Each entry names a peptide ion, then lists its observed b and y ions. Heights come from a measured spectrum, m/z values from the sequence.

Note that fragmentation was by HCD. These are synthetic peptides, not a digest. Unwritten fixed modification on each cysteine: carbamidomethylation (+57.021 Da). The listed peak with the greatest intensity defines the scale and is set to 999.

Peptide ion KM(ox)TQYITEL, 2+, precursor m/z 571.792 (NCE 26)
[132.102] 279 y1
[261.145] 195 y2
[276.138] 39 b2
[334.657] 69 b5 2+
[362.192] 371 y3
[391.199] 87 b6 2+
[441.723] 307 b7 2+
[475.276] 36 y4
[505.244] 140 b4
[506.244] 114 b8 2+
[638.340] 22 y5
[668.307] 567 b5
[781.391] 999 b6
[882.439] 680 b7
[1011.482] 504 b8

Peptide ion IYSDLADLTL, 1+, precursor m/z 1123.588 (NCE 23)
[277.155] 9 b2
[364.187] 11 b3
[461.261] 13 y4
[479.214] 97 b4
[592.298] 154 b5
[663.335] 280 b6
[778.362] 835 b7
[847.441] 72 y8
[891.446] 999 b8
[992.494] 573 b9
[1010.504] 14 y9

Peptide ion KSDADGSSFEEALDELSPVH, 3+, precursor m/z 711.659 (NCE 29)
[156.077] 999 y1
[255.145] 99 y2
[352.198] 736 y3
[402.198] 44 b4
[439.230] 714 y4
[448.193] 20 b9 2+
[455.237] 43 y8 2+
[512.715] 143 b10 2+
[517.225] 65 b5
[552.314] 304 y5
[574.247] 35 b6
[577.236] 360 b11 2+
[612.754] 268 b12 2+
[661.279] 100 b7
[669.296] 76 b13 2+
[681.357] 300 y6
[726.810] 101 b14 2+
[748.311] 173 b8
[791.331] 59 b15 2+
[796.384] 823 y7
[895.379] 247 b9
[909.468] 289 y8
[980.505] 140 y9
[1024.422] 248 b10
[1109.547] 55 y10
[1153.464] 190 b11
[1224.501] 301 b12
[1337.586] 55 b13

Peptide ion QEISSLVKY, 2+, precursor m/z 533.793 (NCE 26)
[182.081] 284 y1
[258.108] 317 b2
[310.176] 913 y2
[348.700] 26 y6 2+
[371.193] 106 b3
[405.242] 132 y7 2+
[409.245] 216 y3
[443.256] 80 b8 2+
[458.225] 17 b4
[522.329] 194 y4
[545.257] 20 b5
[609.361] 393 y5
[658.341] 65 b6
[696.393] 999 y6
[757.409] 83 b7
[809.477] 527 y7
[885.504] 10 b8
[938.519] 85 y8

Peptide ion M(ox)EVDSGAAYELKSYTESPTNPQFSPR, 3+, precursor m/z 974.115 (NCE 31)
[175.119] 143 y1
[272.172] 230 y2
[359.204] 291 y3
[366.195] 118 y6 2+
[506.272] 233 y4
[522.267] 168 y9 2+
[565.783] 78 y10 2+
[634.331] 117 y5
[731.383] 999 y6
[777.308] 50 b8
[845.426] 277 y7
[869.923] 123 y15 2+
[926.465] 125 y16 2+
[946.474] 219 y8
[1043.527] 969 y9
[1072.518] 90 y18 2+
[1108.037] 46 y19 2+
[1130.559] 489 y10
[1259.601] 276 y11
[1360.649] 334 y12
[1523.713] 139 y13
[1610.745] 390 y14
[1738.839] 101 y15

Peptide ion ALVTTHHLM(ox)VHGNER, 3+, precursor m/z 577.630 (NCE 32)
[175.119] 118 y1
[185.128] 747 b2
[284.197] 76 b3
[306.646] 109 y5 2+
[475.226] 300 y4
[486.240] 79 y8 2+
[510.768] 50 b9 2+
[554.769] 377 y9 2+
[612.285] 268 y5
[623.299] 384 y10 2+
[673.823] 291 y11 2+
[711.353] 140 y6
[714.364] 35 b13 2+
[724.347] 999 y12 2+
[760.410] 69 b7
[773.881] 783 y13 2+
[830.423] 43 y14 2+
[858.389] 84 y7
[971.473] 131 y8
[1108.532] 135 y9

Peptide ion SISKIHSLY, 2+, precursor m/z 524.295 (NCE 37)
[182.081] 504 y1
[201.123] 999 b2
[288.155] 77 b3
[295.165] 162 y2
[333.700] 346 b6 2+
[377.216] 304 b7 2+
[380.721] 17 y6 2+
[382.197] 22 y3
[416.250] 124 b4
[424.237] 109 y7 2+
[433.758] 33 b8 2+
[480.779] 19 y8 2+
[519.256] 714 y4
[529.334] 253 b5
[632.340] 151 y5
[666.393] 703 b6
[753.425] 220 b7
[760.435] 90 y6
[847.467] 672 y7
[866.509] 24 b8
[960.551] 11 y8

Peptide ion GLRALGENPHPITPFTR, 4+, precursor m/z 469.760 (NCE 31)
[164.111] 13 b3 2+
[171.113] 25 b2
[175.119] 105 y1
[256.171] 11 b5 2+
[260.648] 433 y4 2+
[276.167] 181 y2
[284.682] 6 b6 2+
[311.171] 9 y5 2+
[327.214] 100 b3
[349.203] 24 b7 2+
[398.251] 124 b4
[406.225] 57 b8 2+
[416.240] 52 y7 2+
[423.235] 455 y3
[454.751] 22 b9 2+
[484.769] 173 y8 2+
[485.269] 100 b14 3+
[511.335] 173 b5
[520.288] 999 y4
[523.281] 354 b10 2+
[533.296] 64 y9 2+
[534.291] 10 b15 3+
[568.357] 246 b6
[571.807] 126 b11 2+
[590.317] 24 y10 2+
[621.336] 124 y5
[628.349] 315 b12 2+
[654.838] 21 y11 2+
[678.873] 103 b13 2+
[683.349] 140 y12 2+
[697.399] 222 b7
[734.420] 43 y6
[811.442] 206 b8
[831.472] 666 y7
[908.495] 25 b9
[968.531] 30 y8
[1045.554] 96 b10

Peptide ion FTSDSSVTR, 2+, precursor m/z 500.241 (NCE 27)
[175.119] 17 y1
[249.123] 304 b2
[276.167] 24 y2
[336.155] 2 b3
[375.235] 23 y3
[376.183] 10 y7 2+
[426.707] 38 y8 2+
[451.182] 16 b4
[462.267] 58 y4
[538.214] 5 b5
[549.299] 169 y5
[664.326] 138 y6
[751.358] 999 y7
[852.406] 212 y8

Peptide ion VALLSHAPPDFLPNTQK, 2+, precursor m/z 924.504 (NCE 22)
[147.113] 16 y1
[275.171] 19 y2
[284.197] 36 b3
[376.219] 16 y3
[397.281] 26 b4
[484.313] 14 b5
[587.315] 238 y5
[621.372] 144 b6
[682.852] 81 y12 2+
[692.409] 999 b7
[700.399] 38 y6
[726.367] 97 y13 2+
[782.910] 57 y14 2+
[839.452] 68 y15 2+
[847.467] 118 y7
[851.452] 63 b16 2+
[962.494] 18 y8
[1001.541] 98 b10
[1059.547] 29 y9
[1148.610] 38 b11
[1156.600] 990 y10
[1227.637] 165 y11
[1261.694] 200 b12
[1364.696] 73 y12
[1451.728] 57 y13

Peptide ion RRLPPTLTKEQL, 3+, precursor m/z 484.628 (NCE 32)
[132.102] 156 y1
[157.108] 42 b2 2+
[213.650] 49 b3 2+
[260.160] 104 y2
[262.177] 19 b4 2+
[310.703] 39 b5 2+
[313.210] 24 b2
[361.227] 102 b6 2+
[417.769] 227 b7 2+
[426.294] 36 b3
[468.293] 999 b8 2+
[513.795] 56 y9 2+
[517.298] 22 y4
[523.346] 47 b4
[532.340] 969 b9 2+
[596.862] 816 b10 2+
[618.346] 86 y5
[660.891] 184 b11 2+
[731.430] 62 y6
[832.477] 43 y7
[929.530] 40 y8
[1026.583] 37 y9

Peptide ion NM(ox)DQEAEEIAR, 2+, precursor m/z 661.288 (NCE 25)
[175.119] 97 y1
[246.156] 317 y2
[262.086] 501 b2
[359.240] 163 y3
[377.113] 152 b3
[473.235] 13 y8 2+
[488.283] 237 y4
[505.171] 132 b4
[604.267] 202 y10 2+
[617.325] 304 y5
[634.214] 149 b5
[688.362] 546 y6
[705.251] 71 b6
[817.405] 456 y7
[834.293] 43 b7
[945.464] 306 y8
[963.336] 51 b8
[1060.491] 999 y9
[1076.420] 79 b9
[1147.457] 13 b10

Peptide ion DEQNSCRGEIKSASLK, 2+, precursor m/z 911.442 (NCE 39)
[147.113] 877 y1
[245.077] 427 b2
[260.197] 378 y2
[347.229] 551 y3
[373.135] 159 b3
[418.266] 273 y4
[505.298] 416 y5
[702.812] 258 b12 2+
[738.331] 81 b13 2+
[853.928] 96 y15 2+
[890.342] 119 b7
[947.364] 87 b8
[1076.406] 999 b9
[1189.490] 426 b10
[1317.585] 165 b11